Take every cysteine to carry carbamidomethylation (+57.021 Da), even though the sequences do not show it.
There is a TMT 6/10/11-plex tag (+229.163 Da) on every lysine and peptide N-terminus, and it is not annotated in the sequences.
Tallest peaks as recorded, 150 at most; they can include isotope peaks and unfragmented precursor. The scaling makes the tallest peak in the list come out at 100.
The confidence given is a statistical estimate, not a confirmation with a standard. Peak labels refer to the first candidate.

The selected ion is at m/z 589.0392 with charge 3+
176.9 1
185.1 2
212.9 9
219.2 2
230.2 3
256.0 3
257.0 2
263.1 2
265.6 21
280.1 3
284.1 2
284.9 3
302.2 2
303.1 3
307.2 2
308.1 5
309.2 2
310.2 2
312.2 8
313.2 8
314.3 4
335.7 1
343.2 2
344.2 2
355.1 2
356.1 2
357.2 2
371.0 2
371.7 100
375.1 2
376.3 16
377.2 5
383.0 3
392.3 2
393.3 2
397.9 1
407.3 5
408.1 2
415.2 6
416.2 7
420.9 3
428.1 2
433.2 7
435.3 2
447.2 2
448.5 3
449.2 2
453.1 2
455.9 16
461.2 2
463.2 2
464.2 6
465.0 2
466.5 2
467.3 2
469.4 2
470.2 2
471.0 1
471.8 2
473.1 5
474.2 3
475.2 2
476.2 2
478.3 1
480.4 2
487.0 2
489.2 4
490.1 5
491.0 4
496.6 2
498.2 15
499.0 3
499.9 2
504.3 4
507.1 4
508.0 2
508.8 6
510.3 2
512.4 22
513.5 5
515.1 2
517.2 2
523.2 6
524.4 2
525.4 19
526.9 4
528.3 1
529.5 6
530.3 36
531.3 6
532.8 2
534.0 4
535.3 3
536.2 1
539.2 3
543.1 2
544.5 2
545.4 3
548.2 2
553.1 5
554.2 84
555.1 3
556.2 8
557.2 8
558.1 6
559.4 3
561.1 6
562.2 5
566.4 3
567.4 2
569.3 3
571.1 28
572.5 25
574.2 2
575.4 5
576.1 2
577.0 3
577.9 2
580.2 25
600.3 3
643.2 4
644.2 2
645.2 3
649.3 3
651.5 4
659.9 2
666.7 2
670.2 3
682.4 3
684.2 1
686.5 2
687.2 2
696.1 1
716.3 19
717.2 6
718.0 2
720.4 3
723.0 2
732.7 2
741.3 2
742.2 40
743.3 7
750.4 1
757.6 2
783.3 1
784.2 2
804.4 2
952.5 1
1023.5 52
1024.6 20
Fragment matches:
376.3  y1
530.3  y3
265.6  y3 2+
645.2  y4
742.2  y5
371.7  y5 2+
525.4  y8 2+
569.3  b3
716.3  b4
455.9  b6 2+
1023.5  b7
512.4  b7 2+
377.2  y1 13C
531.3  y3 13C
717.2  b4 13C
743.3  y5 13C
1024.6  b7 13C
Shortlist:
1. IIIFPPIPDPGK	99%
Chemical formula: C81[13C]8H143N15[15N]2O19; Calculated mass: 1764.0955 Da; Matched intensity: 41%; Backbone bonds with an ion: 7 of 11; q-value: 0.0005; Neutral mass: 1764.096 Da; Order taken from the database: I1-I3, P10-G11

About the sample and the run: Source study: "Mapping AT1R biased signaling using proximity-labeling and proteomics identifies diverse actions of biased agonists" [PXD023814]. Species: Homo sapiens. Sample details: material: cells (streptavidin-enriched proximity-labeled proteins); genotype: doxycycline-inducible AT1R-APEX overexpression; extract: biotin-streptavidin enrichment; method: TMT multiplexed labeling, Orbitrap. enzyme=trypsin. These are CID spectra. The fragment scans are low resolution (about ±0.5 m/z).